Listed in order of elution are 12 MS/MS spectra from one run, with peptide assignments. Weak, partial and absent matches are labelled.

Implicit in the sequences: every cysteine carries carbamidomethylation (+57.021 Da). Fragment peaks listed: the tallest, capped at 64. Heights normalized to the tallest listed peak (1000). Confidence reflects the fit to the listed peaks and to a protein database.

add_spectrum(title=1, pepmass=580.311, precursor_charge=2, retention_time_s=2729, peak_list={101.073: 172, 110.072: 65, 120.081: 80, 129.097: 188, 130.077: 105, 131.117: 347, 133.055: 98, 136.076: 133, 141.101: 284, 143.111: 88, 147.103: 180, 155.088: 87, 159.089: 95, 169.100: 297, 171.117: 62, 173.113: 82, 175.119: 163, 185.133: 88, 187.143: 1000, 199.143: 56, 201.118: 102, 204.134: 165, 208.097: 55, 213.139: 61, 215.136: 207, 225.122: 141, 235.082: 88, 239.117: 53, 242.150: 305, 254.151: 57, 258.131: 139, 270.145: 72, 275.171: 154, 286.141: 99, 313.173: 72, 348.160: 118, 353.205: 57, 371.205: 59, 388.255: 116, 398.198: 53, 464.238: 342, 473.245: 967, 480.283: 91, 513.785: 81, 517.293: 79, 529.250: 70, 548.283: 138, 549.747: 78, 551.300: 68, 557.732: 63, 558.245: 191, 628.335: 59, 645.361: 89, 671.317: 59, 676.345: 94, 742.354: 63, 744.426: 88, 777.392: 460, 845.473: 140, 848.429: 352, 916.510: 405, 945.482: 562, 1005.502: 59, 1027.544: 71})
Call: TLPATQCLAGK (very strong)
Bonds covered: 8 of 10; Protein: Immunoglobulin heavy constant alpha 1 (IGHA1, P01876); Protein positions: 71-81
Assigned peaks: 187.143 (a2+), 204.134 (y2+), 242.150 (internal LAG), 270.145 (internal PAT), 275.171 (y3+), 388.255 (y4+), 464.238 (y9-H2O++), 473.245 (y9++), 548.283 (y5+), 671.317 (internal PATQCL), 676.345 (y6+), 777.392 (y7+), 848.429 (y8+), 945.482 (y9+)

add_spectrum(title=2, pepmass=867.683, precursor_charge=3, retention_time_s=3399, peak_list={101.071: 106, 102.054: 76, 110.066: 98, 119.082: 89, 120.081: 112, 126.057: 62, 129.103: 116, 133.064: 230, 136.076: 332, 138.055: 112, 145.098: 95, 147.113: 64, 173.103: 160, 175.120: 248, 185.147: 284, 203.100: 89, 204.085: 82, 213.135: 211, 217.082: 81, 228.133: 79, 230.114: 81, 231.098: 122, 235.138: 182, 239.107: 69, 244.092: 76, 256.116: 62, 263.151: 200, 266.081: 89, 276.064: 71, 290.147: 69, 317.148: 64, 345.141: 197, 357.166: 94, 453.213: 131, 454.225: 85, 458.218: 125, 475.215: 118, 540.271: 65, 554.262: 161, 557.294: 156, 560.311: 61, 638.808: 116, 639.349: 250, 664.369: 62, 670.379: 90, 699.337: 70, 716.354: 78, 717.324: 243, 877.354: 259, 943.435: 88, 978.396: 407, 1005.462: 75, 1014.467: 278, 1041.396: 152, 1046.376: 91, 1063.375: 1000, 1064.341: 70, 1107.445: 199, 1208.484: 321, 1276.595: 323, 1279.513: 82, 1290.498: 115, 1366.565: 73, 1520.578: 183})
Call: TATQSNICDEDSATETCYTYDR (very strong)
Bonds covered: 12 of 21; Protein: Immunoglobulin J chain (JCHAIN, P01591); Protein positions: 107-128
Assigned peaks: 101.071 (immonium Q), 102.054 (immonium E), 136.076 (immonium Y), 145.098 (a2+), 175.120 (y1+), 290.147 (y2+), 317.148 (internal TQS), 453.213 (y3+), 554.262 (y4+), 699.337 (b7-NH3+), 716.354 (b7+), 717.324 (y5+), 877.354 (y6+), 978.396 (y7+), 1107.445 (y8+), 1208.484 (y9+), 1279.513 (y10+), 1366.565 (y11+)

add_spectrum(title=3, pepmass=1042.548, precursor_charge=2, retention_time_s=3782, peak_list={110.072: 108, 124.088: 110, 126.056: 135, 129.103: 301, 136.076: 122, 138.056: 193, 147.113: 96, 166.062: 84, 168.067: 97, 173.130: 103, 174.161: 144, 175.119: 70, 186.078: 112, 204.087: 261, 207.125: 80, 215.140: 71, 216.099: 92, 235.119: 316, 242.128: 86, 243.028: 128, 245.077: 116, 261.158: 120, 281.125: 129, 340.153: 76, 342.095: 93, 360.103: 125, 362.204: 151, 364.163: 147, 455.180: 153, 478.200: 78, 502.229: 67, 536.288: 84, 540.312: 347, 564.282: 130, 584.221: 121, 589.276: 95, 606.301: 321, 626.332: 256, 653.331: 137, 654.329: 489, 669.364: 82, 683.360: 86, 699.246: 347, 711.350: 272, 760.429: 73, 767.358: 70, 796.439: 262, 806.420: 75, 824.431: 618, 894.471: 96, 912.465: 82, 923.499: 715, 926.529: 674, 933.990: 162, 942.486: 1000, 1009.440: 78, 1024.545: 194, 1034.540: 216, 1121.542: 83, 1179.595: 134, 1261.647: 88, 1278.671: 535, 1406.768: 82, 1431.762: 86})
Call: SLPHENKPLTLSNYQTNK (strong)
Bonds covered: 9 of 17; Protein: Cystatin-B (CSTB, P04080); Protein positions: 72-89
Assigned peaks: 110.072 (immonium H), 129.103 (y1-H2O+), 136.076 (immonium Y), 147.113 (y1+), 173.130 (a2+), 261.158 (y2+), 362.204 (y3+), 364.163 (internal PHE), 536.288 (a5+), 564.282 (b5+), 606.301 (internal PHENK), 653.331 (y5+), 767.358 (y6+), 806.420 (b7+), 912.465 (b16++), 942.486 (y16++), 1261.647 (y11-NH3+), 1278.671 (y11+), 1406.768 (y12+), 1431.762 (b13+)

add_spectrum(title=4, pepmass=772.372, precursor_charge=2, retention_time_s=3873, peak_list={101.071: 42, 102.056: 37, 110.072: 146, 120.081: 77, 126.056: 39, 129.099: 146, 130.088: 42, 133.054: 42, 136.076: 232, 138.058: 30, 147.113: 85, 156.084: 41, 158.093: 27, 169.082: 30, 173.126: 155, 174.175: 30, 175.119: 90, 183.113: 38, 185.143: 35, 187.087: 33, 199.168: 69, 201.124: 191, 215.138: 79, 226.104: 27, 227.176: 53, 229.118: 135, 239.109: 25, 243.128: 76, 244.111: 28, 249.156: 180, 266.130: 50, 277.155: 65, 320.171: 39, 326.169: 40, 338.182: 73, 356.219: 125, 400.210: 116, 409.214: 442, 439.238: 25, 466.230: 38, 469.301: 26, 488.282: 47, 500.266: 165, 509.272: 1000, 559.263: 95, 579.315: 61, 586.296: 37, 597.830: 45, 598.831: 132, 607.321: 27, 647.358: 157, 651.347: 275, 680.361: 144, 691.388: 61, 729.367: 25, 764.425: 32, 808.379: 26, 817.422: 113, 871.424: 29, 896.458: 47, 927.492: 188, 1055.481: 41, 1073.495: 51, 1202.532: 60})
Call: EVIENTEAVHQQF (moderate)
Assigned peaks: 101.071 (immonium Q), 102.056 (a1+), 110.072 (immonium H), 120.081 (immonium F), 201.124 (a2+), 229.118 (b2+), 559.263 (y4+), 729.367 (y6+), 1055.481 (y9-H2O+), 1073.495 (y9+), 1202.532 (y10+)

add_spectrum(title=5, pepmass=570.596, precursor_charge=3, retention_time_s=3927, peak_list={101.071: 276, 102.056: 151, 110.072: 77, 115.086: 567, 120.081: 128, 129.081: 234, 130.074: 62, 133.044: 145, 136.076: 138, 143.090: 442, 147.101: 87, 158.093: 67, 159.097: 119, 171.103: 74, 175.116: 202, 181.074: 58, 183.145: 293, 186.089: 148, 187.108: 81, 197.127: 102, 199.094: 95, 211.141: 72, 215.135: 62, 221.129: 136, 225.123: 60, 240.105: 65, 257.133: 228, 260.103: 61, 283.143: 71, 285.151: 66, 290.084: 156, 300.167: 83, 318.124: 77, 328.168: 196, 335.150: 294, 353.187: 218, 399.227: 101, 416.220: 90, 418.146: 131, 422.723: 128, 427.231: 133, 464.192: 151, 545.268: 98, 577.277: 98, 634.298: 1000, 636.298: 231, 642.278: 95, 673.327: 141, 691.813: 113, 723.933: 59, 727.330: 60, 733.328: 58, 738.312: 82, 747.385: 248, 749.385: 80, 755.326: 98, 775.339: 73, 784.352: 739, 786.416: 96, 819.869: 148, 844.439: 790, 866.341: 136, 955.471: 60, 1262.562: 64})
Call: AAGGAVCEQPLGLECR plus a sodium ion in place of a proton (+21.982 Da), site not determined (strong)
Protein: Mucin-5B (MUC5B, Q9HC84)
Assigned peaks: 101.071 (immonium Q), 102.056 (immonium E), 115.086 (a2+), 133.044 (immonium C(cam)), 158.093 (y1-NH3+), 175.116 (y1+), 186.089 (internal AGG), 318.124 (y2-NH3+), 335.150 (y2+), 422.723 (y7++), 427.231 (b6+), 464.192 (y3+), 577.277 (y4+), 634.298 (y5+), 642.278 (y10++), 691.813 (y11++), 727.330 (y12++), 747.385 (y6+), 775.339 (y14-H2O++), 784.352 (y14++), 819.869 (y15++), 844.439 (y7+), 866.341 (b9+), 955.471 (y8-NH3+)

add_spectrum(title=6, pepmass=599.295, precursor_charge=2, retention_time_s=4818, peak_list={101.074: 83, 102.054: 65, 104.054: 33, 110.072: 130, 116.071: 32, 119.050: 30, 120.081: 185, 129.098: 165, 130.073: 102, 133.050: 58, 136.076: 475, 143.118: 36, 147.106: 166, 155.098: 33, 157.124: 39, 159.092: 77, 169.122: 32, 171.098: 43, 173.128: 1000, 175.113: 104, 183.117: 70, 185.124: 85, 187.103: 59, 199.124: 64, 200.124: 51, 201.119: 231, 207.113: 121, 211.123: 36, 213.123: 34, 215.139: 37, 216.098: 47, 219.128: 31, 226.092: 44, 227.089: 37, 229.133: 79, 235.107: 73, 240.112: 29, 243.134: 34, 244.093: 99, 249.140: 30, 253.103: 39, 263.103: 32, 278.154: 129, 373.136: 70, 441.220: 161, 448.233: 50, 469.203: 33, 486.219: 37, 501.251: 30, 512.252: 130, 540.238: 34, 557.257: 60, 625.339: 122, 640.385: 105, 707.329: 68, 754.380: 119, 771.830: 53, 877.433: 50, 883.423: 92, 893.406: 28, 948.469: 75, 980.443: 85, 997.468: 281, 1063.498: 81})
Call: SLNEELAYMK (very strong)
Bonds covered: 7 of 9
Assigned peaks: 102.054 (immonium E), 104.054 (immonium M), 136.076 (immonium Y), 173.128 (a2+), 207.113 (internal AY-CO), 215.139 (internal EL-CO), 216.098 (internal NE-CO), 235.107 (internal AY), 243.134 (internal EL), 244.093 (internal NE), 278.154 (y2+), 373.136 (internal NEE), 441.220 (y3+), 486.219 (internal LNEE), 512.252 (y4+), 625.339 (y5+), 754.380 (y6+), 883.423 (y7+), 980.443 (y8-NH3+), 997.468 (y8+)

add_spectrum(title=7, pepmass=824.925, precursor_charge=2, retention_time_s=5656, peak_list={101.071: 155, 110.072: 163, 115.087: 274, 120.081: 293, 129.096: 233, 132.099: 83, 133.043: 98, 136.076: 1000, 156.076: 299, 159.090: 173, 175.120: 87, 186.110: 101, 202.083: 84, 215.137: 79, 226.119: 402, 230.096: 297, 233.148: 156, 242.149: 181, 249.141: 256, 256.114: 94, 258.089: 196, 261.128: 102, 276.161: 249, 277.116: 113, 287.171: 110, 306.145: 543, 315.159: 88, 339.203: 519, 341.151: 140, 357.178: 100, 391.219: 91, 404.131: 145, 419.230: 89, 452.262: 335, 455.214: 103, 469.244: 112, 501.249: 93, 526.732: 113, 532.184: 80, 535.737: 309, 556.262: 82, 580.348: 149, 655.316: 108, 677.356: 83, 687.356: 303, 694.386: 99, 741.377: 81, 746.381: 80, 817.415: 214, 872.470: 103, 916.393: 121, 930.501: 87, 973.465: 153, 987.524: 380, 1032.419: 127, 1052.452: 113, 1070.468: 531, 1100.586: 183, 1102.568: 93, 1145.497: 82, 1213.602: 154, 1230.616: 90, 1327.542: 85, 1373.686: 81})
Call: AAYLQETGKPLDETL (strong)
Bonds covered: 6 of 14; Protein: Annexin A1 (ANXA1, P04083); Protein positions: 82-96
Assigned peaks: 101.071 (immonium Q), 115.087 (a2+), 136.076 (immonium Y), 215.137 (y2-H2O+), 233.148 (y2+), 287.171 (internal TGK), 306.145 (b3+), 419.230 (b4+), 455.214 (internal PLDE), 556.262 (internal PLDET), 687.356 (y6+), 872.470 (y8+), 1102.568 (y10+), 1213.602 (y11-NH3+), 1230.616 (y11+)

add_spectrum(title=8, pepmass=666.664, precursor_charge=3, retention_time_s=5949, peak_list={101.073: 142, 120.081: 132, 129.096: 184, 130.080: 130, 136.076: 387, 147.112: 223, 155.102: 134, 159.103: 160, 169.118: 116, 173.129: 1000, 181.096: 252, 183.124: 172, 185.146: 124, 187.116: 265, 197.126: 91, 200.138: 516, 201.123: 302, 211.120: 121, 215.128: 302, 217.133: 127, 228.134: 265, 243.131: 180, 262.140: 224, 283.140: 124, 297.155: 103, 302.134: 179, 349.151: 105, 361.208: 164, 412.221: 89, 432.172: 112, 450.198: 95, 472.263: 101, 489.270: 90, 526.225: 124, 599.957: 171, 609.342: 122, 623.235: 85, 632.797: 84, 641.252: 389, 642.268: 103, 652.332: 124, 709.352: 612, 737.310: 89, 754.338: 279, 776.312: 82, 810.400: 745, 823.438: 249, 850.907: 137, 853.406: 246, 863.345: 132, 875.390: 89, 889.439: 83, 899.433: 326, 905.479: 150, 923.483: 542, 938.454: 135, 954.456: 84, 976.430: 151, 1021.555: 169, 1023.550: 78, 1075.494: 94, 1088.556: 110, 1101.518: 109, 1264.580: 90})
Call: SLPGQNEDLVLTGYQVDK plus a sodium ion in place of a proton (+21.982 Da), site not determined (strong)
Protein: Cystatin-A (CSTA, P01040); Protein positions: 72-89
Assigned peaks: 136.076 (immonium Y), 147.112 (y1+), 173.129 (a2+), 200.138 (internal QV-CO), 201.123 (b2+), 228.134 (internal QV), 262.140 (y2+), 283.140 (internal PGQ), 349.151 (internal GYQ), 361.208 (y3+), 450.198 (internal TGYQ), 489.270 (y4+), 526.225 (internal PGQNE), 599.957 (y16+++), 652.332 (y5+), 709.352 (y6+), 810.400 (y7+), 850.907 (y15++), 863.345 (b8+), 899.433 (y16++), 905.479 (y8-H2O+), 923.483 (y8+), 976.430 (b9+), 1075.494 (b10+)

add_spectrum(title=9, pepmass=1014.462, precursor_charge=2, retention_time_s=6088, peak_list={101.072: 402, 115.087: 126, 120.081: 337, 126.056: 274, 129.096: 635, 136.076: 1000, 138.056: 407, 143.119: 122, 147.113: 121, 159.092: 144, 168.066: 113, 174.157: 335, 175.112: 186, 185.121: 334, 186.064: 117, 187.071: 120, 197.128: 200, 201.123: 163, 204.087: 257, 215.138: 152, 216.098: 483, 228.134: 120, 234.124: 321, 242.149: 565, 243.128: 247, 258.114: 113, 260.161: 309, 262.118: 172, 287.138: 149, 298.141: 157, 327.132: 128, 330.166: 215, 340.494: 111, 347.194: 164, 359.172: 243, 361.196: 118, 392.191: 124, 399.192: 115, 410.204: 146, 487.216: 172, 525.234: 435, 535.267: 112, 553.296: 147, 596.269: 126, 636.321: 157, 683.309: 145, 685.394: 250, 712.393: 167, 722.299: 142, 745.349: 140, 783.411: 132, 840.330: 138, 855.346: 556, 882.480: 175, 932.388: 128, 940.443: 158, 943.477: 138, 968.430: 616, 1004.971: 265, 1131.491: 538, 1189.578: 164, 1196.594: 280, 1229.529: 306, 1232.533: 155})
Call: NFPPSQDASGDLYTTSSQL (strong)
Bonds covered: 7 of 18
Assigned peaks: 101.072 (immonium Q), 120.081 (immonium F), 136.076 (immonium Y), 216.098 (internal ASG), 234.124 (a2+), 242.149 (y2-H2O+), 260.161 (y2+), 262.118 (b2+), 330.166 (y3-NH3+), 347.194 (y3+), 359.172 (b3+), 410.204 (internal PPSQ), 525.234 (internal PPSQD), 535.267 (y5+), 596.269 (internal PPSQDA), 636.321 (y6+), 1229.529 (b12+)

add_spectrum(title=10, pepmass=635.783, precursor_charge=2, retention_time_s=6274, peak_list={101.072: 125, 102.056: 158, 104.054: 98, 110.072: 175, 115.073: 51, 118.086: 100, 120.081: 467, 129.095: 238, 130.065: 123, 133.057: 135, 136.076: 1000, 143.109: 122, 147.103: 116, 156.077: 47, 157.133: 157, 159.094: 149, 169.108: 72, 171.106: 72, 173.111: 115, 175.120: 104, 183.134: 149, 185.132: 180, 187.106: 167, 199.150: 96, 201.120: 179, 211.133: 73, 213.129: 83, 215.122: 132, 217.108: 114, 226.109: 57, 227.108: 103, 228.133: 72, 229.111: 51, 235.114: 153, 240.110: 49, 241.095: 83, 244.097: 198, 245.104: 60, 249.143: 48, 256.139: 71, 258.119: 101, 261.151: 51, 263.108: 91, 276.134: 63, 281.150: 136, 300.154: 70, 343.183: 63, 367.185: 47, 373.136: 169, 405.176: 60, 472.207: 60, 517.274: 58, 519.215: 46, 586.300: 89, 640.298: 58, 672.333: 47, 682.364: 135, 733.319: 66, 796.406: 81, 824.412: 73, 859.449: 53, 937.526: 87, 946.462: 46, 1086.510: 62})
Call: DQEVNFQEYV (moderate)
Assigned peaks: 101.072 (immonium Q), 102.056 (immonium E), 118.086 (y1+), 120.081 (immonium F), 136.076 (immonium Y), 244.097 (b2+), 281.150 (y2+), 373.136 (b3+), 405.176 (internal FQE), 472.207 (b4+), 733.319 (b6+)

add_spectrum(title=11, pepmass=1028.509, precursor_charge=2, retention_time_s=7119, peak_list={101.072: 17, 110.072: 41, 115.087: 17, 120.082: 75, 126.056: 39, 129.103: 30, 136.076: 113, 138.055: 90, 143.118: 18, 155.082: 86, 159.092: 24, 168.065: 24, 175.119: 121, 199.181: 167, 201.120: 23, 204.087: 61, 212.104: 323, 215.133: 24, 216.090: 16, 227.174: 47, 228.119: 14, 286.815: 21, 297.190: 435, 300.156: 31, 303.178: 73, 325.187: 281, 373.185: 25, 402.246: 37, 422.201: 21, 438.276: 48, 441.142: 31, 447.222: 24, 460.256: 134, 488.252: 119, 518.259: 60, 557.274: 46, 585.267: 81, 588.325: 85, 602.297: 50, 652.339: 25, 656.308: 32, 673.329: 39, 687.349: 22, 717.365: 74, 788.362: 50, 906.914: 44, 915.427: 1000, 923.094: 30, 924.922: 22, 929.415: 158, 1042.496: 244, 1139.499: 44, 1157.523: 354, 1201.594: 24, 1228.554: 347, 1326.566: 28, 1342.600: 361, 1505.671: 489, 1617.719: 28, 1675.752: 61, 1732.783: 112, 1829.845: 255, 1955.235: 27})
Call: IIPGGIYNADLN[Ammonia-loss]DEWVQR (moderate)
Assigned peaks: 101.072 (immonium Q), 136.076 (immonium Y), 155.082 (internal PG), 159.092 (immonium W), 175.119 (y1+), 199.181 (a2+), 212.104 (internal PGG), 227.174 (b2+), 300.156 (internal ADL), 303.178 (y2+), 325.187 (internal IPGG), 402.246 (y3+), 438.276 (b5+), 488.252 (internal PGGIY), 588.325 (y4+), 602.297 (internal PGGIYN), 717.365 (y5+), 906.914 (y16-NH3++), 915.427 (y16++), 929.415 (y7+), 1042.496 (y8+), 1139.499 (y9-H2O+), 1157.523 (y9+), 1228.554 (y10+), 1342.600 (y11+), 1505.671 (y12+), 1675.752 (y14+), 1732.783 (y15+), 1829.845 (y16+)

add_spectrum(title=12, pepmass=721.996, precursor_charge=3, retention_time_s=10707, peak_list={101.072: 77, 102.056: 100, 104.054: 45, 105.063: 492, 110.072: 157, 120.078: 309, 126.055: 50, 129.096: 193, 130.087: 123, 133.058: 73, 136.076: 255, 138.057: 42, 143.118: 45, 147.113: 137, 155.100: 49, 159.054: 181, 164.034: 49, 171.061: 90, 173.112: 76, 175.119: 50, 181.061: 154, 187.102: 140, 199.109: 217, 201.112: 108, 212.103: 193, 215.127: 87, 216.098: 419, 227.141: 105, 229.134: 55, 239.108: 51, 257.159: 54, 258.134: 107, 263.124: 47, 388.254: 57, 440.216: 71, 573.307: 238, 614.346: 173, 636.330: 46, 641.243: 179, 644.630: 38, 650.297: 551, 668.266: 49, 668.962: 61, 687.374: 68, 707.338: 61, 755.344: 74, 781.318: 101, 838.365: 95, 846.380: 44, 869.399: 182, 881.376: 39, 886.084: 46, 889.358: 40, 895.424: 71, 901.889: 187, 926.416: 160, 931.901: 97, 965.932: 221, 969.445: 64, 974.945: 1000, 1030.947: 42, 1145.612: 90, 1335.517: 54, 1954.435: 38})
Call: SQPNLDTCAFHEQPELQK and a sodium ion in place of a proton (+21.982 Da), position not fixed by the fragments (weak)
Assigned peaks: 101.072 (immonium Q), 102.056 (immonium E), 110.072 (immonium H), 130.087 (y1-NH3+), 147.113 (y1+), 216.098 (b2+), 257.159 (y2-H2O+), 388.254 (y3+), 440.216 (internal PNLD), 614.346 (y5+), 650.297 (y16+++), 755.344 (y12++), 869.399 (y14++), 926.416 (y15++), 965.932 (y16-H2O++), 974.945 (y16++)

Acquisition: Organism: Homo sapiens. The sample: material: saliva. For digestion, trypsin was used. Tandem mass spectra were obtained on Q Exactive.